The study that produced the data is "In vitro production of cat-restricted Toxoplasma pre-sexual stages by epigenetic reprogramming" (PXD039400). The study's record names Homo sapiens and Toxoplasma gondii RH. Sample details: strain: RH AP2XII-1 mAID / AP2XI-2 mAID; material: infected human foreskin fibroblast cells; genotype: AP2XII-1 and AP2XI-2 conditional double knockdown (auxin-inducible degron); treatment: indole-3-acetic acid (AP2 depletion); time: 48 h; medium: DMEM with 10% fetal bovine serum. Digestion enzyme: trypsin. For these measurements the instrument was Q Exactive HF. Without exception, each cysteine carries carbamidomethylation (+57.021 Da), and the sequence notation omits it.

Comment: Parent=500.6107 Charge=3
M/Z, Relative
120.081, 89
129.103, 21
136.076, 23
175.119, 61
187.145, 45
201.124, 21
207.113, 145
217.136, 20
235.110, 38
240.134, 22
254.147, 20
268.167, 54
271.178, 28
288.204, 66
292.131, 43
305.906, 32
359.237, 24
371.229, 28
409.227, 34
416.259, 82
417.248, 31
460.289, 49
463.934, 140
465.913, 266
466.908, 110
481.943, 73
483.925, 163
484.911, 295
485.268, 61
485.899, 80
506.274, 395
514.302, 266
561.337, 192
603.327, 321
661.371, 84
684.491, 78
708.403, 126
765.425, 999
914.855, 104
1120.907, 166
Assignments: y1 175.119; y2 288.204; y3 417.248; y4 514.302; y5 661.371; y2-NH3 271.178; a2 187.145; imm F 120.081
Hits:
- TLPAVLEDFPEIR (good)
PTMs: none; Chemical formula: C69H110N16O21; Calculated monoisotopic mass: 1498.8031 Da; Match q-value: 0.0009; Source protein: AMP-binding enzyme domain-containing protein (BN1205_004020, B9QDD7); Residues: 59-71